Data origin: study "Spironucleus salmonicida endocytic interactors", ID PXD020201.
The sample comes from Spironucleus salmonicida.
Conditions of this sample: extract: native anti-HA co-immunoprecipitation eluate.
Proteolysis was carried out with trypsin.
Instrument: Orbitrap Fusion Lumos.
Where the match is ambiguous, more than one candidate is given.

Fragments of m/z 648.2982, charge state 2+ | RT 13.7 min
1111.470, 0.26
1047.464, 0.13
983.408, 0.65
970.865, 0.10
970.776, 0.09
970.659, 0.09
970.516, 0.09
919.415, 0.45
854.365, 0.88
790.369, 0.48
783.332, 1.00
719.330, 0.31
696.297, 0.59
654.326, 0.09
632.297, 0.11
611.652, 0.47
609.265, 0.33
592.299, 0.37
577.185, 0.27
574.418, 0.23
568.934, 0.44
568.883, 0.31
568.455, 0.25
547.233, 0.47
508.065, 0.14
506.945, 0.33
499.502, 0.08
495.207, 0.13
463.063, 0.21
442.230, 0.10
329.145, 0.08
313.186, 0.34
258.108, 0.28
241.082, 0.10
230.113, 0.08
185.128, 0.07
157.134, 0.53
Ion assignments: y5 609.265, y6 +S 696.297, y7 +S 783.332, y8 +A 854.365, y9 +E 983.408, y10 +Q 1111.470, b2 +AI 185.128, b3 +Q 313.186, b4 +E 442.230, y6-CH4SO 632.297, y7-CH4SO 719.330, y8-CH4SO 790.369, y9-CH4SO 919.415, y10-CH4SO 1047.464, y10-H2O^2+ 547.233, a2 157.134, int(QE-CO) 230.113, int(QE) 258.108, int(QEA) 329.145
ID: AIQEASSGEM[+15.9949]TR
Reliability: secure, 99%
Also possible: none close
Molecular formula: C50H86N16O22S
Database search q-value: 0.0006
Species: Spironucleus salmonicida
Neutral mass: 1294.582 Da